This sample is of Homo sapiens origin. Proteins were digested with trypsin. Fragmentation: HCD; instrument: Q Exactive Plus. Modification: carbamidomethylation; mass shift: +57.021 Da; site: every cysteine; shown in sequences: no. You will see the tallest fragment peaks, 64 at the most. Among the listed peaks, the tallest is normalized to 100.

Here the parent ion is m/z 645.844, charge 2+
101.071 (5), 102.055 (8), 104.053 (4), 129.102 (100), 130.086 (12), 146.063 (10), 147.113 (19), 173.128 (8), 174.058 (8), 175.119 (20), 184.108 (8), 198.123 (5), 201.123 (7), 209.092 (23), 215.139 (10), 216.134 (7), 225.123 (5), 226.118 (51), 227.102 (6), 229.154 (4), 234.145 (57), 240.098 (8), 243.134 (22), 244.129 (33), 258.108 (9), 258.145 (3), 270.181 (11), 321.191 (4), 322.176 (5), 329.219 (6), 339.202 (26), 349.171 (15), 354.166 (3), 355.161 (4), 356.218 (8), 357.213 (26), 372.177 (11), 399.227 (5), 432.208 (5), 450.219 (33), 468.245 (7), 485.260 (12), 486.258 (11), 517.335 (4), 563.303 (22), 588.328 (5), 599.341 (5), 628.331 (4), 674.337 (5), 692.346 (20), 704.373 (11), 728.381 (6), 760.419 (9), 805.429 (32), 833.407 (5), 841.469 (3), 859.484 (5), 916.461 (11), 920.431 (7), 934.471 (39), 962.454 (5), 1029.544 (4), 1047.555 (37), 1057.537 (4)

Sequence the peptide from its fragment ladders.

Precursor neutral mass is 1289.673 Da (m/z 645.844, charge state 2+).

Series: y; read from: C-terminus; start: water plus a proton (19.018):
y1 147.113: +128.095 = K
y2 234.145: +87.032 = S
y3 349.171: +115.026 = D
y4 450.219: +101.048 = T
y5 563.303: +113.084 = L/I
y6 692.346: +129.043 = E
y7 805.429: +113.083 = L/I
y8 934.471: +129.042 = E
y9 1047.555: +113.084 = L/I
The gap from the last y ion to the whole peptide (MH+) is 243.13, which corresponds to a gap that may be D + K, or R + S (this step gives no order)

b ions: N-terminus first, starting mass one proton (1.007):
b2 244.129: +243.122 = a gap that may be D + K, or R + S (this step gives no order)
b3 357.213: +113.084 = L/I
b4 486.258: +129.045 = E
b5 599.341: +113.083 = L/I
b6 728.381: +129.040 = E
b7 841.469: +113.088 = L/I
b9 1057.537: +216.068 = a gap that may be D + T, or E + S (this step gives no order)
The last b ion falls 215.13 short of MH+ minus water, which corresponds to a gap that may be K + S (this step gives no order)

These singly charged ions give only part of the sequence: <243.122>LELELTDSK. Mass does not tell L from I, so L stands for either.

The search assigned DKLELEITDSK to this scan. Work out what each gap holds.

243.122 = DK (calculated 243.122)
Its calculated mass is 1289.671 Da, and the precursor gives 1289.673.

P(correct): 0.99
Identified fragments: 147.113 is y1; 234.145 is y2; 349.171 is y3; 450.219 is y4; 563.303 is y5; 692.346 is y6; 805.429 is y7; 934.471 is y8; 1047.555 is y9; 588.328 is y10++; 244.129 is b2; 357.213 is b3; 486.258 is b4; 599.341 is b5; 728.381 is b6; 841.469 is b7; 1057.537 is b9; 129.102 is y1-H2O; 130.086 is y1-NH3; 432.208 is y4-H2O; 674.337 is y6-H2O; 916.461 is y8-H2O; 1029.544 is y9-H2O; 226.118 is b2-H2O; 227.102 is b2-NH3; 339.202 is b3-H2O; 468.245 is b4-H2O; 216.134 is a2; 329.219 is a3; 215.139 is internal-IT; 225.123 is internal-LE-H2O; 243.134 is internal-LE; 354.166 is internal-ELE-H2O; 356.218 is internal-LEL; 372.177 is internal-ELE; 485.260 is internal-LELE; 102.055 is imm(E)